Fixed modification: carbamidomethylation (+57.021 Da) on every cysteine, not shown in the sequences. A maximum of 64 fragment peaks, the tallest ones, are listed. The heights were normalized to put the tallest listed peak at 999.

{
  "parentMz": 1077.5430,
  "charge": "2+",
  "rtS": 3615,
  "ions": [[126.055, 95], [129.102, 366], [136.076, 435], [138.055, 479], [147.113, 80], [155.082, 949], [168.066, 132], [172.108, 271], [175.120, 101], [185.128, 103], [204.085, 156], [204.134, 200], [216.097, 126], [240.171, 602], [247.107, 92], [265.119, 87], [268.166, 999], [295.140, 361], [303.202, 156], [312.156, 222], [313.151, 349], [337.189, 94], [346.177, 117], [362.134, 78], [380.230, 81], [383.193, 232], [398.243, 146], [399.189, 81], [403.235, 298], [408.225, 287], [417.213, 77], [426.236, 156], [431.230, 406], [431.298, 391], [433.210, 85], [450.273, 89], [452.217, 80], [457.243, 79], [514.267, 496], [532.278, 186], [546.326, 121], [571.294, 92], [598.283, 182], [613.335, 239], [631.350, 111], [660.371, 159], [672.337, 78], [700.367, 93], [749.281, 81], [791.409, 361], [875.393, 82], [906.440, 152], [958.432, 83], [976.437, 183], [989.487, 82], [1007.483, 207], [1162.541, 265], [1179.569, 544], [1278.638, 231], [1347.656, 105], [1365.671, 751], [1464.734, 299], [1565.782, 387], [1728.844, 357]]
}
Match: SAPGIYTVSVTATDMNDKVGK
Chance of being right: 0.99
PTMs: none | Theoretical neutral mass: 2153.0674 Da | Cleavages seen: 16 of 20 | From protein: BNR domain protein (TDE_2709, Q73J67) | Position in protein: 525-545 | Residues the ladder does not order: S1-G4, T11-A12
What each peak is: y1-18 (129.102); immonium Y (136.076); y1 (147.113); internal PG (155.082); y2 (204.134); internal YT-18 (247.107); internal YT (265.119); internal PGI (268.166); b4-18 (295.140); y3 (303.202); b4 (313.151); a5 (398.243); b5-18 (408.225); b5 (426.236); internal PGIY (431.230); y4 (431.298); internal NDKV (457.243); internal PGIYT (532.278); y5 (546.326); b6-18 (571.294); internal PGIYTV (631.350); y6 (660.371); b7-18 (672.337); y7 (791.409); y8 (906.440); y9 (1007.483); y11-17 (1162.541); y11 (1179.569); y12 (1278.638); y13-18 (1347.656); y13 (1365.671); y14 (1464.734); y15 (1565.782); y16 (1728.844)

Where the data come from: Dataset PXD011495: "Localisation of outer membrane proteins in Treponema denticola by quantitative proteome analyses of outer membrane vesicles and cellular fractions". The biological material was derived from Treponema denticola ATCC 35405. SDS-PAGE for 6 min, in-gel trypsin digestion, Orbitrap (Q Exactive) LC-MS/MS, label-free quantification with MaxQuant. Conditions of this sample: strain: ATCC 35405. Proteins were cut into peptides with trypsin. Fragmentation: HCD; instrument: Q Exactive.